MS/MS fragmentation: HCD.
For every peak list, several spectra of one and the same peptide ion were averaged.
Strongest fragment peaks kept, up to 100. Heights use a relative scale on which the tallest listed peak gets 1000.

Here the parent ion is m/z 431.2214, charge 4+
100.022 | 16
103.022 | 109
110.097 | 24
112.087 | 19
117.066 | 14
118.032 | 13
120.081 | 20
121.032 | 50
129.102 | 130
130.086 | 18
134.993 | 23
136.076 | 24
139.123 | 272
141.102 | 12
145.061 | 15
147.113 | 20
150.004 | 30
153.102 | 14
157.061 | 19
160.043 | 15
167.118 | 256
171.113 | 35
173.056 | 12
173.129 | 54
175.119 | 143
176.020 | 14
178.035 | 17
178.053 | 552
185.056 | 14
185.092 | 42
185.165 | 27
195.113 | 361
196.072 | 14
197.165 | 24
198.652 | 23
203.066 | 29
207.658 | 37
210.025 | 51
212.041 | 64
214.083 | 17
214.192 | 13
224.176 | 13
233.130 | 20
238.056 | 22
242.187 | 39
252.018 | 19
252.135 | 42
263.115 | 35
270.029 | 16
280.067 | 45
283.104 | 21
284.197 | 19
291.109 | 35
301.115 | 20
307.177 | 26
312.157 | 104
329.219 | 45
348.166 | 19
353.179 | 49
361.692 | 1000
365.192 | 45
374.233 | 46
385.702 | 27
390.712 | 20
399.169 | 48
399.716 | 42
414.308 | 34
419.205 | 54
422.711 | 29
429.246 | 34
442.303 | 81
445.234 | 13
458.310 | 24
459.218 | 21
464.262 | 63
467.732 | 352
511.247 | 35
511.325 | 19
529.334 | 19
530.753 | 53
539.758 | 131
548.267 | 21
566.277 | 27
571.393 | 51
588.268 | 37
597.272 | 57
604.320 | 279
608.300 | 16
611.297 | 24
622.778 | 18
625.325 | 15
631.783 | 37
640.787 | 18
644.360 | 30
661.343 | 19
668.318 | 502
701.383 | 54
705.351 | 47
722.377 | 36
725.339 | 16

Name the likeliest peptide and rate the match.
{"KLSISDGSPDPYMRR": "99%"}

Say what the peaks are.
175.119 is y1 +R; 625.325 is y4 +YMR; 722.377 is y5 +P; 361.692 is y5++; 419.205 is y6++ +D; 467.732 is y7++ +P; 312.157 is y7+++; 511.247 is y8++ +S; 539.758 is y9++ +G; 597.272 is y10++ +D; 640.787 is y11++ +S; 242.187 is b2 +KL; 329.219 is b3 +S; 442.303 is b4 +I; 529.334 is b5 +S; 644.360 is b6 +D; 701.383 is b7 +G; 445.234 is y3-NH3; 608.300 is y4-NH3; 705.351 is y5-NH3; 353.179 is y5-NH3++; 459.218 is y7-NH3++; 530.753 is y9-H2O++; 588.268 is y10-H2O++; 631.783 is y11-H2O++; 224.176 is b2-H2O; 511.325 is b5-H2O; 385.702 is b8-H2O++; 214.192 is a2; 414.308 is a4; 548.267 is int PYMR; 112.087 is R-NH3 immonium; 136.076 is Y immonium

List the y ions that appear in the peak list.
y1, y4, y5, y6, y7, y8, y9, y10 and y11.